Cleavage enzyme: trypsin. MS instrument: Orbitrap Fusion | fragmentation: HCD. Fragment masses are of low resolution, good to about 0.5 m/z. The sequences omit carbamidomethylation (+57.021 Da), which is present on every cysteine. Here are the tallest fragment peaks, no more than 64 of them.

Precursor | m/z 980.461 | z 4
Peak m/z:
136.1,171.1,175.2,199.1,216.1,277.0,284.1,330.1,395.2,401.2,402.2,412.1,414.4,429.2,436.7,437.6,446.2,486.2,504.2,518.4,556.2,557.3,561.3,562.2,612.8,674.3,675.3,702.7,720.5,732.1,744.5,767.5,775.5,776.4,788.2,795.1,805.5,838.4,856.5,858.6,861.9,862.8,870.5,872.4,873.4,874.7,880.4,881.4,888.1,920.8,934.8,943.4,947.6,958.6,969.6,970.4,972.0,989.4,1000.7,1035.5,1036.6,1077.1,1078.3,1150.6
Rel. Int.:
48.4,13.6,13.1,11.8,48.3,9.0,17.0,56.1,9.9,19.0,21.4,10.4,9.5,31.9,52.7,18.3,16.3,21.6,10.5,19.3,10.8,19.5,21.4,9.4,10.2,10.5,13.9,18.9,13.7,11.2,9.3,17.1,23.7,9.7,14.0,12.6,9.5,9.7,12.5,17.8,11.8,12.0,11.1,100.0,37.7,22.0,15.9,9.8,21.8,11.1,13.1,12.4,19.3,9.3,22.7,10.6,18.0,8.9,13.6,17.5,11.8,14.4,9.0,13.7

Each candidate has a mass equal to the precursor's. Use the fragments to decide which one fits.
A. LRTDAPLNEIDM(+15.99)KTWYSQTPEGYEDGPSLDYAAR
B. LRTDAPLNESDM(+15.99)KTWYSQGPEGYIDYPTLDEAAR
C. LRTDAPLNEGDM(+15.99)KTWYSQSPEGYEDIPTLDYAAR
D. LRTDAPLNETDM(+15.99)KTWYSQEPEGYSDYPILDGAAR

Best fit: B
Ion types: b and y; matched: 12 for A, 23 for B, 8 for C and 10 for D.

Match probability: 99%
Fragment annotation: 136.1 is Y immonium, 175.2 is y1+, 429.2 is y4-NH3+, 436.7 is y8++, 446.2 is y4+, 486.2 is b4+, 518.4 is y9++, 557.3 is b5+, 561.3 is y5+, 562.2 is y5+ iso1, 674.3 is y6+, 744.5 is b13++, 767.5 is b7+, 775.5 is y7+, 776.4 is y7+ iso1, 795.1 is b14++, 872.4 is y8+, 873.4 is y8+ iso1, 888.1 is b15++, 969.6 is b16++, 1035.5 is y9+, 1036.6 is y9+ iso1, 1077.1 is b18++, 1150.6 is y10+